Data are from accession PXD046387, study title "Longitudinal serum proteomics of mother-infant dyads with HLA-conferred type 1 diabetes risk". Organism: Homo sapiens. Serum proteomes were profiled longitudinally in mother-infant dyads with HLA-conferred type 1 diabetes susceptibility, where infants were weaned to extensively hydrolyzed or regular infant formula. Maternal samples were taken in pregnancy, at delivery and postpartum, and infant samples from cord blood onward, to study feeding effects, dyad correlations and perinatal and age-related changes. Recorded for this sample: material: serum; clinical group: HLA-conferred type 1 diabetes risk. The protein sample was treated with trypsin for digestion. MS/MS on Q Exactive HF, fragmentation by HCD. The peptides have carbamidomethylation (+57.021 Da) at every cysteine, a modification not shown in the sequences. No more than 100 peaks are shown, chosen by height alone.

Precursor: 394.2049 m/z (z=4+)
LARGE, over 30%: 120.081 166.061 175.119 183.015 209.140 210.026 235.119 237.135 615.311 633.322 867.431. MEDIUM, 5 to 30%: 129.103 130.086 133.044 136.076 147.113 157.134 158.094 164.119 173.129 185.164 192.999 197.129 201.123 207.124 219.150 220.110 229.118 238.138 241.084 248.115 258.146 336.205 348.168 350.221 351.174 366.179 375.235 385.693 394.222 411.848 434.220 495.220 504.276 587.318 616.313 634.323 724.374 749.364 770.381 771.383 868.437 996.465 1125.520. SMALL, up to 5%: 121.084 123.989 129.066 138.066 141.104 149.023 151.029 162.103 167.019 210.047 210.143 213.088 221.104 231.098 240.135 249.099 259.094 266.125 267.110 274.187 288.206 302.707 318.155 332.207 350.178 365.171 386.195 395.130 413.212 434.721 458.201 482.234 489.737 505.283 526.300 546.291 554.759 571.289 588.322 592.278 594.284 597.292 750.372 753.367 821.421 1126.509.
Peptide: LVHVEEPHT(fo)ETVR
Assignment confidence: 0.90
Calculated mass: 1572.7896 Da | Precursor error: +0.6 ppm | Matched intensity: 34% | Measured neutral mass: 1572.790 Da
Peak annotations: 158.094 is y1-NH3; 175.119 is y1; 185.164 is a2; 274.187 is y2; 332.207 is b3-H2O; 336.205 is VHV internal; 348.168 is HVE-H2O internal; 350.221 is b3; 366.179 is HVE internal; 375.235 is y3; 385.693 is y6++; 386.195 is y6++ M+1; 434.220 is y7++; 434.721 is y7++ M+1; 489.737 is y8-H2O++; 495.220 is HVEE internal; 504.276 is y4; 505.283 is y4 M+1; 615.311 is y5-H2O; 616.313 is y5-H2O M+1; 633.322 is y5; 634.323 is y5 M+1; 770.381 is y6; 771.383 is y6 M+1; 867.431 is y7; 868.437 is y7 M+1; 996.465 is y8; 1125.520 is y9